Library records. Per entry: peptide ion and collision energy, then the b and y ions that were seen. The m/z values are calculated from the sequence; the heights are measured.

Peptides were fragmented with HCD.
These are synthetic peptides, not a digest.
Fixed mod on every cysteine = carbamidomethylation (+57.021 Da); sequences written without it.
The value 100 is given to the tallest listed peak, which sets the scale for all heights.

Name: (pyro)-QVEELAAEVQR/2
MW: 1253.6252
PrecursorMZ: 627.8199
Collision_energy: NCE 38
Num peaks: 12
175.119 51 y1
211.108 38 b2
303.178 13 y2
340.150 45 b3
402.246 32 y3
469.193 45 b4
531.289 36 y4
582.277 8 b5
602.326 73 y5
673.363 100 y6
786.447 31 y7
915.489 5 y8

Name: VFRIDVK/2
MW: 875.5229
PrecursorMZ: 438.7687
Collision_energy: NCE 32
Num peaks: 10
147.113 26 y1
246.181 40 y2
247.144 2 b2
316.182 2 b5++
403.245 6 b3
516.329 1 b4
630.393 3 y5
631.356 100 b5
730.425 6 b6
777.462 6 y6

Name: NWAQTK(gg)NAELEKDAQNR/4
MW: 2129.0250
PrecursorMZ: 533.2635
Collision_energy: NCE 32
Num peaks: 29
175.119 9 y1
289.162 7 y2
301.130 31 b2
366.193 21 y6++
372.167 15 b3
417.220 16 y3
422.209 7 b6++
430.715 17 y7++
487.257 59 y8++
488.258 59 y4
510.594 6 y12+++
544.276 19 y13+++
551.778 51 y9++
587.297 70 y10++
601.273 6 b5
603.284 80 y5
610.642 27 y15+++
635.812 15 b10++
644.318 100 y11++
731.379 43 y6
764.381 10 b12++
765.387 26 y12++
815.911 57 y13++
843.411 5 b6
860.422 36 y7
973.506 20 y8
1102.549 8 y9
1173.586 5 y10
1287.629 8 y11

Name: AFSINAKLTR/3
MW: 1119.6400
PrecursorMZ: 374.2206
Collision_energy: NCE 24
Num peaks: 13
175.119 2 y1
219.113 7 b2
276.167 3 y2
294.695 1 y5++
351.716 21 y6++
389.251 9 y3
408.259 12 y7++
451.775 100 y8++
517.346 9 y4
525.309 25 y9++
588.383 11 y5
702.426 30 y6
815.510 2 y7

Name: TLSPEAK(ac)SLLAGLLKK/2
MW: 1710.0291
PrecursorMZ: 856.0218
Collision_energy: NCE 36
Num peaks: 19
147.113 16 y1
215.139 74 b2
275.208 38 y2
302.171 20 b3
388.292 28 y3
501.376 4 y4
558.397 34 y5
592.392 16 y11++
629.434 38 y6
705.440 80 y13++
742.519 40 y7
748.956 20 y14++
855.603 23 y8
942.635 100 y9
1112.740 49 y10
1183.777 54 y11
1312.820 22 y12
1409.873 37 y13
1496.905 19 y14

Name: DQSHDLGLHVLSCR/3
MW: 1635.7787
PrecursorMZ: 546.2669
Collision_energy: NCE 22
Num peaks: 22
244.093 22 b2
331.125 3 b3
335.150 2 y2
386.200 25 y6++
422.182 13 y3
468.184 4 b4
471.253 5 y8++
502.233 100 b9++
527.795 53 y9++
535.266 48 y4
551.767 49 b10++
583.211 19 b5
585.308 14 y10++
608.309 13 b11++
634.334 38 y5
651.826 2 b12++
653.838 30 y11++
696.295 3 b6
697.354 85 y12++
753.316 4 b7
771.393 2 y6
866.400 13 b8

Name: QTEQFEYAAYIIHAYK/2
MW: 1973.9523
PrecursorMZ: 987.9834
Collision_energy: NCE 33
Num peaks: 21
147.113 18 y1
230.114 27 b2
310.176 27 y2
359.156 51 b3
381.213 38 y3
487.215 7 b4
518.272 100 y4
631.356 54 y5
634.283 5 b5
744.440 30 y6
763.326 6 b6
907.504 34 y7
978.541 47 y8
997.426 4 b8
1049.578 55 y9
1068.463 4 b9
1212.641 67 y10
1341.684 43 y11
1488.752 43 y12
1616.811 8 y13
1745.853 9 y14

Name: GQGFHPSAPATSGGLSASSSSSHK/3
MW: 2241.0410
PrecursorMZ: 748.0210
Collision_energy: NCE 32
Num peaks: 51
147.113 4 y1
186.087 6 b2
243.109 4 b3
284.172 13 y2
360.170 3 y7++
371.204 7 y3
395.688 4 y8++
439.204 13 y9++
440.209 6 b9++
458.236 9 y4
475.728 6 b10++
495.746 4 y10++
524.257 5 y11++
526.251 6 b11++
527.236 25 b5
545.268 11 y5
552.768 5 y12++
569.767 2 b12++
596.284 7 y13++
598.278 6 b13++
624.289 2 b6
626.789 21 b14++
632.300 22 y6
646.807 3 y14++
683.331 6 b15++
711.321 4 b7
719.332 59 y7
726.847 3 b16++
730.852 6 y16++
766.371 2 y17++
782.358 35 b8
790.369 47 y8
849.398 2 b19++
858.413 5 y19++
877.401 100 y9
879.411 7 b9
926.943 2 y20++
950.448 29 b10
990.485 10 y10
1028.988 1 y22++
1047.506 14 y11
1051.496 13 b11
1104.528 22 y12
1138.528 4 b12
1191.560 14 y13
1195.549 5 b13
1252.571 31 b14
1292.608 4 y14
1363.645 1 y15
1365.655 4 b15
1460.698 2 y16

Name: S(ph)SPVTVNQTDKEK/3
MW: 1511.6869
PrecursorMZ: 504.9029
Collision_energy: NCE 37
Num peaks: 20
147.113 36 y1
202.629 7 y3++
255.038 32 b2
260.142 3 y4++
276.155 32 y2
310.666 6 y5++
374.695 4 y6++
404.250 51 y3
431.717 24 y7++
481.251 14 y8++
519.277 59 y4
531.775 38 y9++
581.309 22 y10++
620.325 100 y5
629.836 11 y11++
748.384 33 y6
862.427 78 y7
961.495 20 y8
1062.543 43 y9
1161.611 9 y10

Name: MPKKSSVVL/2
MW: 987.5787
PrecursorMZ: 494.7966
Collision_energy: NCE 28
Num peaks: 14
132.102 18 y1
229.101 6 b2
231.170 35 y2
357.195 4 b3
379.715 11 b7++
380.750 12 y7++
429.249 100 b8++
485.290 3 b4
572.323 2 b5
632.398 6 y6
659.354 3 b6
758.423 40 b7
760.493 17 y7
857.545 44 y8

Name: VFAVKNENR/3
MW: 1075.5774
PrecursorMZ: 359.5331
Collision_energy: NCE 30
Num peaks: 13
175.119 27 y1
247.144 8 b2
289.162 28 y2
318.181 4 b3
330.675 59 y5++
380.209 26 y6++
415.728 37 y7++
418.204 16 y3
489.262 27 y8++
532.247 100 y4
660.342 97 y5
759.411 28 y6
830.448 7 y7

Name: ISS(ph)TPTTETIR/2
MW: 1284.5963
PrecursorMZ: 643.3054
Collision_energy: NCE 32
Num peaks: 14
175.119 7 y1
201.123 13 b2
288.203 3 y2
368.122 2 b3
389.251 7 y3
409.224 39 y7++
459.748 2 y8++
518.293 7 y4
619.341 12 y5
720.389 26 y6
817.441 100 y7
918.489 10 y8
1085.487 5 y9
1172.520 1 y10

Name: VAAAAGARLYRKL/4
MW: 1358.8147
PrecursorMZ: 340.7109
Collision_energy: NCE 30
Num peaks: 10
171.113 7 b2
242.150 1 b3
260.197 2 y2
460.295 2 y7++
488.806 27 y8++
524.325 70 y9++
559.843 100 y10++
579.361 3 y4
595.362 34 y11++
692.445 4 y5